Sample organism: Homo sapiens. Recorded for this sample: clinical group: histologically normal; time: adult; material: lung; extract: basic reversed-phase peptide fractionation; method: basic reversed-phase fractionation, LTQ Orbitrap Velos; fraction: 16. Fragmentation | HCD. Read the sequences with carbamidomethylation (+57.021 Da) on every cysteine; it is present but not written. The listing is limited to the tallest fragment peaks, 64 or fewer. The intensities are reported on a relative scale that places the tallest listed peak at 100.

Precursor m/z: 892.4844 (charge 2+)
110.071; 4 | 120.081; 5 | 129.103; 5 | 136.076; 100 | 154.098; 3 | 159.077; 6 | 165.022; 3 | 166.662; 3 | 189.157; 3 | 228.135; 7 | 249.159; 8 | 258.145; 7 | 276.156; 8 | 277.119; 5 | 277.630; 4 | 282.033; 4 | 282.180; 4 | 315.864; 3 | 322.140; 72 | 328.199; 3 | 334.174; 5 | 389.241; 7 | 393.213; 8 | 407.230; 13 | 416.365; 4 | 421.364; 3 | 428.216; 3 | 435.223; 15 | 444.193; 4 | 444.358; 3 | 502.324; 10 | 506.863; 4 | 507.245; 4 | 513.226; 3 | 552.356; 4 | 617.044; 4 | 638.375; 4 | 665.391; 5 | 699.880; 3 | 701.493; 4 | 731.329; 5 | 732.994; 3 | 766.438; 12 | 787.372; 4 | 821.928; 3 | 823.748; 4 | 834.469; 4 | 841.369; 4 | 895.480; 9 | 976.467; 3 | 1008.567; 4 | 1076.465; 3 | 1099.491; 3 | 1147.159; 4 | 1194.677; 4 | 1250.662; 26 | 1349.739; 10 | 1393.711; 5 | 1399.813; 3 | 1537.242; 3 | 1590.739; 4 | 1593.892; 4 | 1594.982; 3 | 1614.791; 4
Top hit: TGYIVGANIETYLLEK [0.99]
Mods: none
Molecular formula: C82H130N18O26
Precursor mass error: +7.8 ppm
Explained intensity: 65%
Annotated peaks: {"136.08": "imm Y", "322.14": "b3", "1250.66": "y11", "435.22": "b4", "407.23": "a4", "766.44": "y6", "1349.74": "y12", "502.32": "y4", "895.48": "y7", "276.16": "y2", "228.14": "int NI", "389.24": "y3", "258.15": "y2-H2O", "159.08": "b2", "129.10": "y1-H2O", "665.39": "y5", "1008.57": "y8", "507.25": "int IETY", "428.22": "int ANIE"}